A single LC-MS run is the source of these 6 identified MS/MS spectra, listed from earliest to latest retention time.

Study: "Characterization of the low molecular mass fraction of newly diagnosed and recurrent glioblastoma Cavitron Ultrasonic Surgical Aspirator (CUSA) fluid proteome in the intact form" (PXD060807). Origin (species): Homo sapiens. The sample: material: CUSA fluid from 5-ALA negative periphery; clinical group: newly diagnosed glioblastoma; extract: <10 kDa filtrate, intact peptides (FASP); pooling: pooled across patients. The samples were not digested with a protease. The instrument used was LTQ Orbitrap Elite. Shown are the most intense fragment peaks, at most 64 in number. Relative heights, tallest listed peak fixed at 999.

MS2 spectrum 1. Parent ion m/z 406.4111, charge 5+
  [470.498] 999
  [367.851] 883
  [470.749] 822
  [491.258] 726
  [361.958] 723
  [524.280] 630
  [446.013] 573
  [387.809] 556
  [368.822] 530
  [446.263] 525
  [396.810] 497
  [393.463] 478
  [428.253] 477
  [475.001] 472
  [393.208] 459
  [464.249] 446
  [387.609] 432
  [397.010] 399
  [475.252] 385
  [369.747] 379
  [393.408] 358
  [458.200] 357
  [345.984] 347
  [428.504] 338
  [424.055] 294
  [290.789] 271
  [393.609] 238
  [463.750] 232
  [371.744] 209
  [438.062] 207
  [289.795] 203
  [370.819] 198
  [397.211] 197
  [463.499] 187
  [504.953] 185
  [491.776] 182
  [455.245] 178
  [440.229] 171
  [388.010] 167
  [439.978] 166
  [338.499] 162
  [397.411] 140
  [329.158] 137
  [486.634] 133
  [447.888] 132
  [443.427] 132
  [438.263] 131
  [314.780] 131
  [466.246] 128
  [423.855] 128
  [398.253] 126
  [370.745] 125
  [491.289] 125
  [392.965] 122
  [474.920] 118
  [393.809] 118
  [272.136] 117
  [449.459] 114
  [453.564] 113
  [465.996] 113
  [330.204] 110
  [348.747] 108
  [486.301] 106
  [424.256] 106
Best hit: RDGEVIKESKQEHKDVM 0.85; alternatively another sequence or form 0.15
Calculated monoisotopic mass: 2027.0106 Da | Precursor mass error: +4.2 ppm | Explained intensity: 19% | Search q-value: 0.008
Ions assigned:
| m/z | ion |
|---|---|
| 367.851 | y9(3+) |
| 453.564 | y11(3+) |
| 491.258 | y12(3+) |
| 524.280 | y13(3+) |
| 272.136 | b2 |
| 329.158 | b3 |
| 458.200 | b4 |
| 464.249 | b8(2+) |
| 455.245 | b8-H2O(2+) |

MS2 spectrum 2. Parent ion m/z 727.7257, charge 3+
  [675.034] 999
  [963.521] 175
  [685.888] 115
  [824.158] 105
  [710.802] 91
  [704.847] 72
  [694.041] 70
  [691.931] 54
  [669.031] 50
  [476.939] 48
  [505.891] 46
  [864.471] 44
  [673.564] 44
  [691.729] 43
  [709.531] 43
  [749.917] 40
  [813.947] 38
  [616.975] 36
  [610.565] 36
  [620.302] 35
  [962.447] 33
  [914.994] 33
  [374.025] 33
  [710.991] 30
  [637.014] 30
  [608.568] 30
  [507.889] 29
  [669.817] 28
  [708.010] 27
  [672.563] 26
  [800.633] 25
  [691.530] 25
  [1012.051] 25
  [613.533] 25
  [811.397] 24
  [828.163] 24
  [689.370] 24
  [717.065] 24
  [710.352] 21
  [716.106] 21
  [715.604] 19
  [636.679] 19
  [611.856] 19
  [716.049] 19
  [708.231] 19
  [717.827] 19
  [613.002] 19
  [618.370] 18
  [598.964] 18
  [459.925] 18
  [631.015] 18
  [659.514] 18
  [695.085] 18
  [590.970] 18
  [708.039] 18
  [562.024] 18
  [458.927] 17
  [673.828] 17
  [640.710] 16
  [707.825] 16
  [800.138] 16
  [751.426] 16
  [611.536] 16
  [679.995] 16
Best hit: TGPPTTQQPRPSGPGPAGRPKP 0.90
Calculated monoisotopic mass: 2180.1450 Da | Precursor mass error: +4.7 ppm | Explained intensity: 50% | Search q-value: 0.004
Ions assigned:
| m/z | ion |
|---|---|
| 685.888 | y14(2+) |
| 749.917 | y15(2+) |
| 813.947 | y16(2+) |
| 864.471 | y17(2+) |
| 914.994 | y18(2+) |
| 963.521 | y19(2+) |
| 1012.051 | y20(2+) |
| 675.034 | y20(3+) |
| 694.041 | y21(3+) |
| 811.397 | b8 |

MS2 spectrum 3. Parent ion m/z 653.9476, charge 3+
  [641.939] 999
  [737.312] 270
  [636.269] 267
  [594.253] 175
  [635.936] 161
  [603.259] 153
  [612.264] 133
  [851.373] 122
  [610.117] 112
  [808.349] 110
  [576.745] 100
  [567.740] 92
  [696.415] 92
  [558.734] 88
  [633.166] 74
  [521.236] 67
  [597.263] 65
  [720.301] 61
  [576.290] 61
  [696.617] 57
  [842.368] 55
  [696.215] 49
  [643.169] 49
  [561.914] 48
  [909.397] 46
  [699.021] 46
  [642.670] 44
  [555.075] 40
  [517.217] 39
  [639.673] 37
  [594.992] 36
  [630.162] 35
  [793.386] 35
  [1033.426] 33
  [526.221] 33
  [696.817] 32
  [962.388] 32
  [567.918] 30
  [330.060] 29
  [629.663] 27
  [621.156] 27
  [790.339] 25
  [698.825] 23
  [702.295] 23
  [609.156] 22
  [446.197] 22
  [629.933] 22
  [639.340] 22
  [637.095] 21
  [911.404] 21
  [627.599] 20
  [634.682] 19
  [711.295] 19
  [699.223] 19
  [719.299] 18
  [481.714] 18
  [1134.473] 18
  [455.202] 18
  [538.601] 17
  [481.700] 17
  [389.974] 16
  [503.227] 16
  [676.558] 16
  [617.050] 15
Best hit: EEPAAHDTEATATDYHTT 0.90
Calculated monoisotopic mass: 1958.8130 Da | Precursor mass error: +4.1 ppm | Explained intensity: 40% | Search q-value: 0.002
Ions assigned:
| m/z | ion |
|---|---|
| 521.236 | y4 |
| 636.269 | y5 |
| 737.312 | y6 |
| 808.349 | y7 |
| 909.397 | y8 |
| 455.202 | y8(2+) |
| 851.373 | y16(2+) |
| 567.918 | y16(3+) |
| 526.221 | b10(2+) |
| 576.745 | b11(2+) |
| 612.264 | b12(2+) |
| 720.301 | b14(2+) |
| 503.227 | y4-H2O |
| 719.299 | y6-H2O |
| 790.339 | y7-H2O |
| 446.197 | y8-H2O(2+) |
| 481.714 | y9-H2O(2+) |
| 842.368 | y16-H2O(2+) |
| 962.388 | b9-H2O |
| 481.700 | b9-H2O(2+) |
| 1033.426 | b10-H2O |
| 517.217 | b10-H2O(2+) |
| 1134.473 | b11-H2O |
| 567.740 | b11-H2O(2+) |
| 603.259 | b12-H2O(2+) |
| 711.295 | b14-H2O(2+) |

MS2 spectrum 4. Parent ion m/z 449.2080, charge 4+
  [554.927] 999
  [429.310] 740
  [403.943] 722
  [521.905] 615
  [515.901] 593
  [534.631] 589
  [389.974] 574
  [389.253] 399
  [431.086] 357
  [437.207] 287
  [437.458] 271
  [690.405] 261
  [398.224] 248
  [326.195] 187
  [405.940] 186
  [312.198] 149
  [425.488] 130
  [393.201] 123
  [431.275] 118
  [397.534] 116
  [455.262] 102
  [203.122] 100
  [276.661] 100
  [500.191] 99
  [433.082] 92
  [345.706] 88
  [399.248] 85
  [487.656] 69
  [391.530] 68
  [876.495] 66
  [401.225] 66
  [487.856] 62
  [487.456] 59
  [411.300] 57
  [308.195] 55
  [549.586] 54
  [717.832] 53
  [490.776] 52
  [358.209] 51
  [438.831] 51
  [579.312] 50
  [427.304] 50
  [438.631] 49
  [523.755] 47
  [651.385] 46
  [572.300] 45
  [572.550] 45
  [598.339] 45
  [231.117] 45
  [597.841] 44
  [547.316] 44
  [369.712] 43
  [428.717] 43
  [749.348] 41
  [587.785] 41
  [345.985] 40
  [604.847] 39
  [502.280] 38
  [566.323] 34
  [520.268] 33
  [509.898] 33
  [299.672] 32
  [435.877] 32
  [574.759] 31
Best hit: MVEEDEHEPKFEKF 0.90
Calculated monoisotopic mass: 1792.7978 Da | Precursor mass error: +2.8 ppm | Explained intensity: 23% | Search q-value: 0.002
Ions assigned:
| m/z | ion |
|---|---|
| 398.224 | y6(2+) |
| 397.534 | y9(3+) |
| 435.877 | y10(3+) |
| 717.832 | y11(2+) |
| 521.905 | y12(3+) |
| 554.927 | y13(3+) |
| 231.117 | b2 |
| 500.191 | b8(2+) |
| 203.122 | a2 |

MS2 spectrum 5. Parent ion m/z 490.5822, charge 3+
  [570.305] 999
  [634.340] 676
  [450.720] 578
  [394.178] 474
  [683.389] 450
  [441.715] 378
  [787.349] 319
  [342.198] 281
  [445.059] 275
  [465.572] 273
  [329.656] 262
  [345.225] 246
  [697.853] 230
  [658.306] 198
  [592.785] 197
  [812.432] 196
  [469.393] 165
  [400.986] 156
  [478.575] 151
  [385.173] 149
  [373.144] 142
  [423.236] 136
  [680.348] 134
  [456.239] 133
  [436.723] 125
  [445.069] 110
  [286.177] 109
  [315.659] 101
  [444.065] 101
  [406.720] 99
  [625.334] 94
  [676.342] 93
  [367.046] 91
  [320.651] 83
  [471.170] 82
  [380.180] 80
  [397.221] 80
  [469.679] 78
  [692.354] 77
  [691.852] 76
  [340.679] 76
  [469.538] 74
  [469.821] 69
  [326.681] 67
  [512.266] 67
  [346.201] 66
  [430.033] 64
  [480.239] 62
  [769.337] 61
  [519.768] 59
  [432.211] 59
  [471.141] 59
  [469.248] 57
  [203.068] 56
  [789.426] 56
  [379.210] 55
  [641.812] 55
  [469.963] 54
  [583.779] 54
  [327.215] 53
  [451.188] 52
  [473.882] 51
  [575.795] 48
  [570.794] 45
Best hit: SDKTPEELFHPLG 0.99
Calculated monoisotopic mass: 1468.7198 Da | Precursor mass error: +3.4 ppm | Explained intensity: 63% | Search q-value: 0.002
Ions assigned:
| m/z | ion |
|---|---|
| 286.177 | y3 |
| 423.236 | y4 |
| 570.305 | y5 |
| 683.389 | y6 |
| 342.198 | y6(2+) |
| 812.432 | y7 |
| 406.720 | y7(2+) |
| 519.768 | y9(2+) |
| 634.340 | y11(2+) |
| 691.852 | y12(2+) |
| 203.068 | b2 |
| 432.211 | b4 |
| 658.306 | b6 |
| 329.656 | b6(2+) |
| 787.349 | b7 |
| 394.178 | b7(2+) |
| 450.720 | b8(2+) |
| 592.785 | b10(2+) |
| 697.853 | b12(2+) |
| 625.334 | y11-H2O(2+) |
| 320.651 | b6-H2O(2+) |
| 769.337 | b7-H2O |
| 385.173 | b7-H2O(2+) |
| 441.715 | b8-H2O(2+) |
| 583.779 | b10-H2O(2+) |
| 692.354 | y12(2+)+i |

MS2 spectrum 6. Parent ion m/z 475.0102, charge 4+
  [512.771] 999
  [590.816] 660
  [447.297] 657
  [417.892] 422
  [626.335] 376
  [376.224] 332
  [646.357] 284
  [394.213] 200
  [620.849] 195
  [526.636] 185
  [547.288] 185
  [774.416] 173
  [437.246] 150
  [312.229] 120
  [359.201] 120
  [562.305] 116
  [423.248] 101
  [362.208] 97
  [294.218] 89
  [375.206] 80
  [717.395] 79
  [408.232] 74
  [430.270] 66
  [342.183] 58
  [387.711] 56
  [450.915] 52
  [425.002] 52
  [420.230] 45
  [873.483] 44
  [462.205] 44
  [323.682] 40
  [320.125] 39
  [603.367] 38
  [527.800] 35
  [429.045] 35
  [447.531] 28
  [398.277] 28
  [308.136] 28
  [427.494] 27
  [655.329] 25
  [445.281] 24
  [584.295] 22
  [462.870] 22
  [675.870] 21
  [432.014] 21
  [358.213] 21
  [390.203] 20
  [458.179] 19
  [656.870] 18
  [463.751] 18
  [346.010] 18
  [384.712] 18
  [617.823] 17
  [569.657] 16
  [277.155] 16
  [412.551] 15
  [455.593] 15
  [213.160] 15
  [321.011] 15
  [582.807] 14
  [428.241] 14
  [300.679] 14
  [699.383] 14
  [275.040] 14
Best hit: DKGVFVAGYESLKKNEI 0.90
Calculated monoisotopic mass: 1895.9993 Da | Precursor mass error: +6.5 ppm | Explained intensity: 42%
Ions assigned:
| m/z | ion |
|---|---|
| 562.305 | y9(2+) |
| 375.206 | y9(3+) |
| 590.816 | y10(2+) |
| 394.213 | y10(3+) |
| 626.335 | y11(2+) |
| 417.892 | y11(3+) |
| 675.870 | y12(2+) |
| 450.915 | y12(3+) |
| 547.288 | b5 |
| 646.357 | b6 |
| 323.682 | b6(2+) |
| 717.395 | b7 |
| 359.201 | b7(2+) |
| 774.416 | b8 |
| 387.711 | b8(2+) |
| 617.823 | y11-NH3(2+) |
| 699.383 | b7-H2O |